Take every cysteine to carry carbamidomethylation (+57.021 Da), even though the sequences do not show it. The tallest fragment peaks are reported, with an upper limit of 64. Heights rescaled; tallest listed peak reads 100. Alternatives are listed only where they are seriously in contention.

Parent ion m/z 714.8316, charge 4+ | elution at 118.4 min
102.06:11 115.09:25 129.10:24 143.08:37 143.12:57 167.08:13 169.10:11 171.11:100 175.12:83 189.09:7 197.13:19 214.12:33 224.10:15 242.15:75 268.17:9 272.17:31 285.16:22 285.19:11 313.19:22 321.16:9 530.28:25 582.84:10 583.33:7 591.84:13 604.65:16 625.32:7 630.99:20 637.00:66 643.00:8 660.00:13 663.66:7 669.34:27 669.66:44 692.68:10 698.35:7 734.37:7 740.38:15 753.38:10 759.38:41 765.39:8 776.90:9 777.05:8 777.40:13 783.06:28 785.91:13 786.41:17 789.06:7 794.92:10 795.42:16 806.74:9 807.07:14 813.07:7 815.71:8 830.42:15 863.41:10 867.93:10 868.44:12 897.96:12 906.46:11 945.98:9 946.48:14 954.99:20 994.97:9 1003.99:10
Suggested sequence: VAAAAGSGPS[Phospho]PPGS[Phospho]PGHDRERQPLLDR picked at isotope +1
P(correct): 75%
Runners-up: VAAAAGS[Phospho]GPSPPGS[Phospho]PGHDRERQPLLDR picked at isotope +1 (prob. 15%)
The doubt is over which residue is modified.
Annotated peaks (top candidate):
102.06 11 imm E
115.09 25 internal-AA-CO
129.10 24 unknown
143.08 37 internal-AA
143.12 57 a2
167.08 13 unknown
169.10 11 unknown
171.11 100 b2
175.12 83 y1
189.09 7 unknown
197.13 19 unknown
214.12 33 internal-AAA
224.10 15 unknown
242.15 75 b3
268.17 9 unknown
272.17 31 unknown
285.16 22 internal-AAAA
285.19 11 a4
313.19 22 b4
321.16 9 unknown
530.28 25 y13+++
582.84 10 y9-H2O++
583.33 7 y9-NH3++
591.84 13 y9++
604.65 16 unknown
625.32 7 unknown
630.99 20 unknown
637.00 66 unknown
643.00 8 unknown
660.00 13 unknown
663.66 7 unknown
669.34 27 unknown
669.66 44 unknown
692.68 10 unknown
698.35 7 unknown
734.37 7 unknown
740.38 15 unknown
753.38 10 unknown
759.38 41 unknown
765.39 8 unknown
776.90 9 unknown
777.05 8 unknown
777.40 13 unknown
783.06 28 unknown
785.91 13 y13-H2O++
786.41 17 y13-NH3++
789.06 7 unknown
794.92 10 y13++
795.42 16 y13++ M+1
806.74 9 unknown
807.07 14 unknown
813.07 7 unknown
815.71 8 unknown
830.42 15 unknown
863.41 10 unknown
867.93 10 unknown
868.44 12 unknown
897.96 12 unknown
906.46 11 y16-H3PO4++
945.98 9 unknown
946.48 14 unknown
954.99 20 y17-H3PO4++
994.97 9 y17-H2O++
1003.99 10 y17++

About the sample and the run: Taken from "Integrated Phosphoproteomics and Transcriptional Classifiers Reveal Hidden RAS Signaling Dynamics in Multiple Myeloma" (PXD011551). Species of origin: Homo sapiens. Digestion: trypsin. Precursors were fragmented using HCD; instrument: Q Exactive Plus.